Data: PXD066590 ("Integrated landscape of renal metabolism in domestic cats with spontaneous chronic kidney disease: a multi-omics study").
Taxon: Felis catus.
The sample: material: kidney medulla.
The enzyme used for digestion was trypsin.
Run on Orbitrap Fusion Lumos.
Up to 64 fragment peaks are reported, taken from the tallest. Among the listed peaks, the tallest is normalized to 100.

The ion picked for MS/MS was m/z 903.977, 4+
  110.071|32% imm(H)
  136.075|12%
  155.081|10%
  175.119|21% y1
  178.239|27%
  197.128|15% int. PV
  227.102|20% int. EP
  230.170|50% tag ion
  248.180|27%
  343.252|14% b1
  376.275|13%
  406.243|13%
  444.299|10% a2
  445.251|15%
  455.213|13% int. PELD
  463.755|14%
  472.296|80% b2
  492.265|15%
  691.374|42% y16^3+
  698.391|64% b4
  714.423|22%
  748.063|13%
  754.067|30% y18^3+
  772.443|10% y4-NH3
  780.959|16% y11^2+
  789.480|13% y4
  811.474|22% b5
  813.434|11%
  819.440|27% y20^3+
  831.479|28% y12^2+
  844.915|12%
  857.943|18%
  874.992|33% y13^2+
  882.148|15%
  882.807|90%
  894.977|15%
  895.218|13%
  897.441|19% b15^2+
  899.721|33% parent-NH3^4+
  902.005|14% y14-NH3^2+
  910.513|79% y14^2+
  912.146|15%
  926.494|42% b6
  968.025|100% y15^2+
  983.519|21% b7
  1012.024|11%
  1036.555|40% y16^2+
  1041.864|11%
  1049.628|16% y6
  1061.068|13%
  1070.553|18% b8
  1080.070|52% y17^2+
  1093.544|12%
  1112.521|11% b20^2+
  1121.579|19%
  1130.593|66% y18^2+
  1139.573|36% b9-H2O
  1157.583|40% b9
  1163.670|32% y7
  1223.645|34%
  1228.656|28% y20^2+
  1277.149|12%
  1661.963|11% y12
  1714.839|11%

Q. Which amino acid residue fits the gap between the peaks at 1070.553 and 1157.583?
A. They sit 87.030 apart, and that matches serine (S) (residue mass 87.032).

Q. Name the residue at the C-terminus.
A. Arginine [R].

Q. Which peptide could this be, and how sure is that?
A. [TMT6plex]-IEPELDGSSPVTSHDASTNGLINFIK[TMT6plex]QER
Posterior probability: 0.99